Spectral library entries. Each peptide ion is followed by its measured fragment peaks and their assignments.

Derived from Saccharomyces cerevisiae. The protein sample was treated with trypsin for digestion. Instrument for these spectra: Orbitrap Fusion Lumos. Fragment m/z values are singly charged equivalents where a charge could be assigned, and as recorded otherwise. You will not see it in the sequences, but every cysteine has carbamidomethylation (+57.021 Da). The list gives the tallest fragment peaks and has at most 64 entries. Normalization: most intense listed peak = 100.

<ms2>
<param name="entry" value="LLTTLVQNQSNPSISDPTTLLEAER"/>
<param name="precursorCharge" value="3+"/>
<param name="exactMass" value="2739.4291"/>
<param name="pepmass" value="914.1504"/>
<MZ>185.092 186.087 199.180 227.175 230.077 243.109 263.114 280.164 298.174 326.146 359.241 370.169 375.198 411.261 429.271 456.318 474.268 482.227 500.236 504.242 513.209 524.344 530.236 542.355 593.268 617.326 623.414 626.294 641.425 730.410 740.338 769.483 771.400 812.377 831.459 853.422 878.426 932.506 957.480 1009.508 1011.560 1029.559 1039.501 1070.565 1123.524 1144.586 1156.573 1194.651 1212.660 1213.615 1217.636 1231.619 1237.578 1331.675 1336.663 1344.703 1400.639 1431.734 1445.723 1510.774 1528.788 1542.774 1599.792 1825.907</MZ>
<ab>4 3 5 5 4 4 3 5 6 3 5 3 8 5 3 4 4 4 6 6 3 3 3 4 6 8 4 4 4 5 6 3 61 3 8 5 6 7 64 6 4 100 3 38 4 15 4 3 5 3 18 51 3 8 3 13 5 5 3 3 23 8 7 4</ab>
<ion>"internal-PS" "" "a2" "b2" "" "internal-QN" "" "internal-PSI-18" "internal-PSI" "" "" "" "y3" "b4-18" "b4" "" "" "" "internal-PSISD" "y4" "" "b5-18" "" "b5" "" "y5" "b6-18" "" "b6" "y6" "" "b7" "" "" "y7" "" "" "y8" "" "" "" "y9" "" "" "" "y10" "" "b11-18" "b11" "y11-18" "" "y11" "" "" "" "y12" "" "y13" "" "y14-18" "y14" "" "" ""</ion>
</ms2>
Certainty: very strong

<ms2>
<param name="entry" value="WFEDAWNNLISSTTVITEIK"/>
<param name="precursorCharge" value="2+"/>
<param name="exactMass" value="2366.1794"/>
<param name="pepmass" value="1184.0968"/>
<MZ>231.098 234.128 258.124 260.197 289.134 301.129 306.160 316.114 317.128 334.156 342.178 344.182 371.229 373.152 389.240 392.146 446.171 458.225 463.193 474.200 476.237 490.288 502.194 561.199 571.307 578.226 589.321 603.372 604.241 621.268 631.253 632.238 649.263 702.441 714.322 790.320 803.489 807.347 835.345 904.537 949.386 990.430 991.569 1046.403 1063.427 1078.600 1159.488 1175.061 1175.586 1176.514 1191.684 1272.563 1289.592 1304.769 1418.812 1419.680 1515.831 1532.854 1591.770 1701.915 1718.937 1789.969 1904.997 2366.132</MZ>
<ab>5 4 5 14 11 5 27 7 7 12 7 7 7 6 5 11 5 6 6 5 4 39 7 11 5 10 6 34 5 13 5 6 13 12 6 6 16 7 8 10 6 5 19 8 7 100 11 6 5 10 76 5 6 30 28 9 10 57 5 5 29 8 6 21</ab>
<ion>"internal-TE" "" "internal-AW" "y2" "" "internal-WN" "a2" "internal-EDA" "" "b2" "internal-NNL" "internal-ITE" "y3-18" "internal-DAW" "y3" "internal-FED" "" "" "b3" "" "" "y4" "internal-EDAW" "" "" "b4" "" "y5" "" "a5" "b5-18" "" "b5" "y6" "" "" "y7" "a6" "b6" "y8" "b7" "" "y9" "b8-17" "b8" "y10" "b9-17" "" "precursor-17^2" "b9" "y11" "b10-17" "b10" "y12" "y13" "" "y14-17" "y14" "" "y15-17" "y15" "y16" "y17" ""</ion>
</ms2>
Certainty: very strong

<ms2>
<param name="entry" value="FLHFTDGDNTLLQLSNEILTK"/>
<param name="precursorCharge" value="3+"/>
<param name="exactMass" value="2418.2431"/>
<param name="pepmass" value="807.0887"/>
<MZ>185.129 197.128 200.139 201.123 204.313 225.842 229.118 242.150 244.093 248.161 261.158 274.932 286.345 331.125 357.179 361.244 362.213 398.220 416.186 444.210 474.329 479.230 514.292 524.230 538.283 552.744 555.243 622.293 631.291 646.333 673.801 685.353 717.417 732.290 761.359 786.038 804.447 864.492 865.494 899.510 917.531 933.407 1027.581 1028.564 1045.589 1047.454 1047.579 1104.477 1130.490 1148.502 1158.673 1243.572 1261.586 1271.754 1313.626 1374.675</MZ>
<ab>6 5 6 7 5 5 6 14 8 21 5 5 5 10 6 19 5 11 5 10 11 6 18 6 6 6 9 9 6 6 7 9 13 6 6 9 78 8 9 7 61 19 9 29 43 17 6 10 100 86 41 25 39 7 7 19</ab>
<ion>"" "" "" "internal-LS" "" "" "" "internal-LQ" "internal-NE" "y2" "b2" "" "" "internal-DNT" "internal-NEI" "y3" "" "b3" "" "internal-DNTL" "y4" "" "y9-18^2" "b9^2" "" "" "" "b11-18^2" "b11^2" "b5" "" "" "y6" "" "b6" "" "y7" "" "" "" "y8" "b8" "y9-18" "y9-17" "y9" "b9" "" "" "b10-18" "b10" "y10" "b11-18" "b11" "y11" "" "b12"</ion>
</ms2>
Certainty: very strong